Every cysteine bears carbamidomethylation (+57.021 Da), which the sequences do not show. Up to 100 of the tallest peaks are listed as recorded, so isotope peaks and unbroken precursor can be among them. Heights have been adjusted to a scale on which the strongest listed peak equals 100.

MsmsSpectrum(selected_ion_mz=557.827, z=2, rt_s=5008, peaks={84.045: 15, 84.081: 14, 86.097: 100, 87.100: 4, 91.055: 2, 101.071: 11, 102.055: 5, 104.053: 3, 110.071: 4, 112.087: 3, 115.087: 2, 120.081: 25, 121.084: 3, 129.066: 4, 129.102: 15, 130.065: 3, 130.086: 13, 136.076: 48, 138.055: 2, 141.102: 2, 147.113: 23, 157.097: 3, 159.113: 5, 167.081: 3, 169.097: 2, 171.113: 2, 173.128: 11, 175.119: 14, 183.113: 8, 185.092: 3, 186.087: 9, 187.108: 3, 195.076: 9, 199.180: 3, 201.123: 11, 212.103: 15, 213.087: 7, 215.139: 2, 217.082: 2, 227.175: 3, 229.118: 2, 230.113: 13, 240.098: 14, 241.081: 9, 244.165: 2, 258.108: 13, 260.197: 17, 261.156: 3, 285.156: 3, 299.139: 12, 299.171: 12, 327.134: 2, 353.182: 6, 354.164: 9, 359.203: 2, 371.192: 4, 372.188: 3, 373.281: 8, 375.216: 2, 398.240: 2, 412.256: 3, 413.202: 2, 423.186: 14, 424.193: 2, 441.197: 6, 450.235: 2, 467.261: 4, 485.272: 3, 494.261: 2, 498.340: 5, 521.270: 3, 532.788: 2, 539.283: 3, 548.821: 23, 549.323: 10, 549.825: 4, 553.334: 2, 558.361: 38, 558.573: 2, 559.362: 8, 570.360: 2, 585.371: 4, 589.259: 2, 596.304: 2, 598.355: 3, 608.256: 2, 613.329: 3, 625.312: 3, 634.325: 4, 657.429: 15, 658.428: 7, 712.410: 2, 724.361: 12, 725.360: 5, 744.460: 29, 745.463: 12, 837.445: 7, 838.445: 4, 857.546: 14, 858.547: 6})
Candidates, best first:
1. QELSVGQLLK: 99%
Modified residues: none
Theoretical neutral mass: 1113.6394 Da
Intensity explained: 64%
Cleavages seen: 6 of 9
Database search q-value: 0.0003
Source protein: Acyl-coenzyme A thioesterase 11 (acot11a, A0A8C4D5Q0)
Protein positions: 52-61
Organism: Dicentrarchus labrax
Neutral mass: 1113.639 Da
Residues whose order the peaks leave open: Q1-E2, V5-Q7
Marked peaks: 84.045 (immonium E-H2O), 84.081 (immonium K-NH3), 86.097 (immonium L/I), 87.100 (immonium L/I isotope), 101.071 (a1), 102.055 (immonium E), 129.102 (y1-H2O), 130.086 (y1-NH3), 147.113 (y1), 157.097 (int VG), 159.113 (int SV-CO), 169.097 (int SV-H2O), 173.128 (int LS-CO), 183.113 (int LS-H2O), 186.087 (int GQ), 187.108 (int SV), 199.180 (int LL-CO), 201.123 (int LS), 227.175 (int LL), 230.113 (a2), 240.098 (b2-H2O), 241.081 (b2-NH3), 258.108 (b2), 260.197 (y2), 285.156 (int VGQ), 299.171 (int GQL), 353.182 (b3-H2O), 354.164 (b3-NH3), 371.192 (b3), 372.188 (int SVGQ), 373.281 (y3), 398.240 (int VGQL), 412.256 (int GQLL), 441.197 (b4-NH3), 539.283 (b5-H2O), 548.821 (parent-H2O++), 549.323 (parent-H2O++ isotope), 549.825 (parent-H2O++ 2nd isotope), 596.304 (b6-H2O), 657.429 (y6), 658.428 (y6 isotope), 724.361 (b7-H2O), 725.360 (b7-H2O isotope), 744.460 (y7), 745.463 (y7 isotope), 837.445 (b8-H2O), 838.445 (b8-H2O isotope), 857.546 (y8), 858.547 (y8 isotope)

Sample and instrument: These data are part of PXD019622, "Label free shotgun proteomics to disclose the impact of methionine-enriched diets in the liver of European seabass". Species sampled: Dicentrarchus labrax. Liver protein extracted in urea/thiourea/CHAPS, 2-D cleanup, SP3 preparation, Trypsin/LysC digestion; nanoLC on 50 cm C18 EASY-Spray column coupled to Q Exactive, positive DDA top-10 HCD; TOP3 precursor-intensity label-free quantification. The proteins had been digested by trypsin. The peptides were measured on Q Exactive.